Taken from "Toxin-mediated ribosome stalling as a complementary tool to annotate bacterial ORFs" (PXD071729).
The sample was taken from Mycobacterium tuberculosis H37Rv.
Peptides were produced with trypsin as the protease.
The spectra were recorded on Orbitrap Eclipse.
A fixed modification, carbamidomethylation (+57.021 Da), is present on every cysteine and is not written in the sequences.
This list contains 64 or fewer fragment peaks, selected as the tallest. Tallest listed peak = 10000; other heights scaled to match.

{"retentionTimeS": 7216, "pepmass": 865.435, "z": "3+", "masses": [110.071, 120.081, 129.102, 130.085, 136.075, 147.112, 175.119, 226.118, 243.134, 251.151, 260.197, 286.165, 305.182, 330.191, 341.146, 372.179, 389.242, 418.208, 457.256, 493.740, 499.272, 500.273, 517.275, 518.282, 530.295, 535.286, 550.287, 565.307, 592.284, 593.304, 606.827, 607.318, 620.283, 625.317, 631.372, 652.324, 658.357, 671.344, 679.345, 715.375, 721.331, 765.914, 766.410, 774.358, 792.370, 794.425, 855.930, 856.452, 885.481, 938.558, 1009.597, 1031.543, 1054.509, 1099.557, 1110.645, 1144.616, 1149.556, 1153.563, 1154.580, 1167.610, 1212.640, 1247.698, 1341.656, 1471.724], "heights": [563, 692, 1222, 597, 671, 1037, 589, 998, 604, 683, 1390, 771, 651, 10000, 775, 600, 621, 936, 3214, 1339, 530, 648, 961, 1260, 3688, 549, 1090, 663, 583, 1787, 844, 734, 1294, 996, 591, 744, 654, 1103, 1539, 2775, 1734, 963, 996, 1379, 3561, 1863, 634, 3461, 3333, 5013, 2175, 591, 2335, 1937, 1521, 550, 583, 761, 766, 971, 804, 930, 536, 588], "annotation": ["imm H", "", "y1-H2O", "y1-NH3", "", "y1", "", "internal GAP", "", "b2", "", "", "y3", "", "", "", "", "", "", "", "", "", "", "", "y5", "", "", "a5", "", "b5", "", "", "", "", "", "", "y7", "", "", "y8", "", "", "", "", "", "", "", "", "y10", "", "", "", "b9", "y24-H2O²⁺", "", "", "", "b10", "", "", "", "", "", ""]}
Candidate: HLQDVW(kyn)GVDVSGAGGNIGIGGAPQTGK (0.35)
Observed mass: 2593.283 Da